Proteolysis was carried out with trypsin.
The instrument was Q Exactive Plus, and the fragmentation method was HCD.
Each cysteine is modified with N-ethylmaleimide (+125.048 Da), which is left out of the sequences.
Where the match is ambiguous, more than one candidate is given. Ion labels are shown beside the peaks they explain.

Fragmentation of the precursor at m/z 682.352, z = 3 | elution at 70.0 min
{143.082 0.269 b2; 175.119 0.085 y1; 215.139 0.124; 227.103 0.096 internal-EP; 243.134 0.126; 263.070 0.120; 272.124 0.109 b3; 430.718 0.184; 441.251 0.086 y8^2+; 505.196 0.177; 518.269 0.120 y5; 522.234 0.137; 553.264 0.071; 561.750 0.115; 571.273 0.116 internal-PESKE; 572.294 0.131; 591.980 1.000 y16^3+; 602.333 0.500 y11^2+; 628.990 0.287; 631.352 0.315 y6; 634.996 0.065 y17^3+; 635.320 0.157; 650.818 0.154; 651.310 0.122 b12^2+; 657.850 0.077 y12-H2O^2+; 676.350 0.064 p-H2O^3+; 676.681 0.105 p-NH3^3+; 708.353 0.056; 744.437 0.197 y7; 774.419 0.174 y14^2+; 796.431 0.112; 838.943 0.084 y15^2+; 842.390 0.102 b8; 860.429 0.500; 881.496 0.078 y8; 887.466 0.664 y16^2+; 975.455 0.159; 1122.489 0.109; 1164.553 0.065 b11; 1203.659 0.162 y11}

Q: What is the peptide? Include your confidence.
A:
1) AAEPESKEPPQHLINAASR (99%)
Looks chimeric with: LEM[Oxidation]DPQLEM[Oxidation]AR, 2+, precursor 682.81. Ions: 243.13 b2; 505.20 b4; 522.23 y4; 635.32 y5; 860.43 y7; 975.46 y8; 1122.49 y9